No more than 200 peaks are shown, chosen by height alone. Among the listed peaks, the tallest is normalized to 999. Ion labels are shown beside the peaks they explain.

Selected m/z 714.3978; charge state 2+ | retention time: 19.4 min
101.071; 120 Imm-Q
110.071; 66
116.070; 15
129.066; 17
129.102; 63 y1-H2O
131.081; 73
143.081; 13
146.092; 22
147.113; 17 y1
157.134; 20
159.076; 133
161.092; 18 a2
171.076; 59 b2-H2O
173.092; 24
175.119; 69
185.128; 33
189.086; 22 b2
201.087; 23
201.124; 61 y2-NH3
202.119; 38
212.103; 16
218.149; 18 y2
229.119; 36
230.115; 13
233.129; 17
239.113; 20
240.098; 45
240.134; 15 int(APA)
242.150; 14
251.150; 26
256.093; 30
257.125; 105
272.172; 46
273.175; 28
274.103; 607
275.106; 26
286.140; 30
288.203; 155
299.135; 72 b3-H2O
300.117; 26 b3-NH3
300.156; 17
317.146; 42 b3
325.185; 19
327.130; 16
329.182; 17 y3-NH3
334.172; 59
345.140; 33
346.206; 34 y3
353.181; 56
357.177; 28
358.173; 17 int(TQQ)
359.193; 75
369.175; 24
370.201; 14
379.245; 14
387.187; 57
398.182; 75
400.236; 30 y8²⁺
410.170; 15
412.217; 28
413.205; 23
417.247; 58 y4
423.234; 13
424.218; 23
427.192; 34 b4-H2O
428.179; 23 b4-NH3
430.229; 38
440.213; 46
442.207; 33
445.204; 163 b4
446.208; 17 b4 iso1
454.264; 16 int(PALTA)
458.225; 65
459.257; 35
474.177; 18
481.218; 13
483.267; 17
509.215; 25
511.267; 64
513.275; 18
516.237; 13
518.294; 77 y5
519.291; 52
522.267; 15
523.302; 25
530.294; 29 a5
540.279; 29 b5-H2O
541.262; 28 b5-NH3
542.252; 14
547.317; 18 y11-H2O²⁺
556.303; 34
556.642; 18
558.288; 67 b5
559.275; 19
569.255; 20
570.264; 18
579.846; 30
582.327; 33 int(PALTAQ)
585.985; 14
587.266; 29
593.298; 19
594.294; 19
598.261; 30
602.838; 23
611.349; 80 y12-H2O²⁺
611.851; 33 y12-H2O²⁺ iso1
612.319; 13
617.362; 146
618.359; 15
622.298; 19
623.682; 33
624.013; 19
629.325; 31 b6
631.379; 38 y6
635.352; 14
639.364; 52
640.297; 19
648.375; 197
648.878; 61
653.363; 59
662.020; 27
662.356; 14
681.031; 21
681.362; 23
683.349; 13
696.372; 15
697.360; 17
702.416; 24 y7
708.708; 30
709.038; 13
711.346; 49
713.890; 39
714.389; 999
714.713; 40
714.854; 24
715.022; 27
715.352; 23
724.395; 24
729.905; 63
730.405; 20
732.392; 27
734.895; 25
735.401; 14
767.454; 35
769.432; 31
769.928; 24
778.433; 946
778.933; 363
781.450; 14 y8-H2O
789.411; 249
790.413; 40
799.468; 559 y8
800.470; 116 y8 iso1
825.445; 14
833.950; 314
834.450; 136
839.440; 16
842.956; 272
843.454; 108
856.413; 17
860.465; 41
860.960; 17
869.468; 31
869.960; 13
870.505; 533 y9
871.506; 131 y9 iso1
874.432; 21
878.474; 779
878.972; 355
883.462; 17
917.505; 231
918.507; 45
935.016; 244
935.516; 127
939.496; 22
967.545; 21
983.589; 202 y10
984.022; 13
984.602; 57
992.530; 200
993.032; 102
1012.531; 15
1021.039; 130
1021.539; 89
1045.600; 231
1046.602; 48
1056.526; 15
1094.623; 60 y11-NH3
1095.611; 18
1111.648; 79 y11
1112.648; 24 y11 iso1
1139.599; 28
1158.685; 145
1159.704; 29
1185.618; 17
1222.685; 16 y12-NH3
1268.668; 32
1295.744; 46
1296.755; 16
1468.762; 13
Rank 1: STQQIAPALTAQAK (0.99)
Mods: none
Elemental formula: C61H106N18O21
Calculated mass: 1426.7780 Da
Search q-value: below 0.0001
Taxon: Akkermansia muciniphila
Residues the ladder does not order: S1-T2
Apparently also in the isolation window: TGDLAEPYHLKKGDTVEIR, charge 3, m/z 714.71; its peaks: b2 (159.08); y1 (175.12); b3 (274.10); y2 (288.20); b4 (387.19); b5 (458.23); b6 (587.27); y5 (617.36); y6 (732.39); y7 (789.41); y8 (917.51); y9 (1045.60); y10 (1158.69); y11 (1295.74)

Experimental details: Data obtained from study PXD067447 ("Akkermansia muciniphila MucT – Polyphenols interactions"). Organism(s): Akkermansia muciniphila ATCC BAA-835. Experimental condition: strain: MucT (ATCC BAA-835); material: cells; medium: basal medium; treatment: vehicle control; time: 12 h. Cleaved with trypsin. Peptides were fragmented with HCD and the spectra were recorded on Orbitrap Exploris 480.